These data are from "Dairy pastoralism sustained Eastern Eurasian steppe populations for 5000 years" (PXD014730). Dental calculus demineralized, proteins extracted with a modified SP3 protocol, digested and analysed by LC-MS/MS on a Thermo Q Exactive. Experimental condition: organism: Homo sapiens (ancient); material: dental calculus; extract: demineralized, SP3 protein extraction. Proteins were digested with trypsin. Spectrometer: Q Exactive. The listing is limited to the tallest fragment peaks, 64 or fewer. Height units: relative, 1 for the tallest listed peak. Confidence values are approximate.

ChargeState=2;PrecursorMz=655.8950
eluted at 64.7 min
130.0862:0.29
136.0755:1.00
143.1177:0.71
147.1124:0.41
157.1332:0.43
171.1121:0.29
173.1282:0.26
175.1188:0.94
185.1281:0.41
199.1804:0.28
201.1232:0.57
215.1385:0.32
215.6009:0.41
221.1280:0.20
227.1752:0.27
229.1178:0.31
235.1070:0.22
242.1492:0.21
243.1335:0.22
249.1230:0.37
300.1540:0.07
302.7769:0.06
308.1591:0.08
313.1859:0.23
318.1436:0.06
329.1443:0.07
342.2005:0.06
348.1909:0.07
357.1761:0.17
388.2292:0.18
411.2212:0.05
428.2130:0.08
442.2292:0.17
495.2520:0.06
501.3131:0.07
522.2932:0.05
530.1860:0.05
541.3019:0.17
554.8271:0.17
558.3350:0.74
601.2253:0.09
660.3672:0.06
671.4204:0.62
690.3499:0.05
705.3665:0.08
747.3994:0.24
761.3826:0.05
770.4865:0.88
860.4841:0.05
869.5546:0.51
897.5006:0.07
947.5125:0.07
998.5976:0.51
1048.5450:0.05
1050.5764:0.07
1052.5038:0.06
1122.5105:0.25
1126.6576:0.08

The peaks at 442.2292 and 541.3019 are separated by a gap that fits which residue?
The gap is 99.0727, which matches valine (V), residue mass 99.0684.

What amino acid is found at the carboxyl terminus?
R, that is, arginine.

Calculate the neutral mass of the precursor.
The calculation (m/z − 1.00728) × 2 returns 1309.775 Da.

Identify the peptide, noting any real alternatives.
LAQEVVLGIGGVR (confidence 99%)

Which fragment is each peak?
internal LG-CO 143.12, a2 157.13, internal LG 171.11, y1 175.12, b2 185.13, internal EV-CO 201.12, internal EV 229.12, b3 313.19, internal AQE 329.14, internal QEV 357.18, y4 388.23, internal AQEV 428.21, b4 442.23, y5 501.31, b5 541.30, y11-H2O++ 554.83, y6 558.34, y7 671.42, y8 770.49, y9 869.55, y10 998.60, y11 1126.66

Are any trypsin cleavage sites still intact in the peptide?
The peptide contains none.

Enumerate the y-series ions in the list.
y1, y4, y5, y6, y7, y8, y9, y10 and y11.

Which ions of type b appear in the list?
b2, b3, b4 and b5.

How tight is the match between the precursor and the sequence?
Calc. m/z 655.8932, error +2.8 ppm.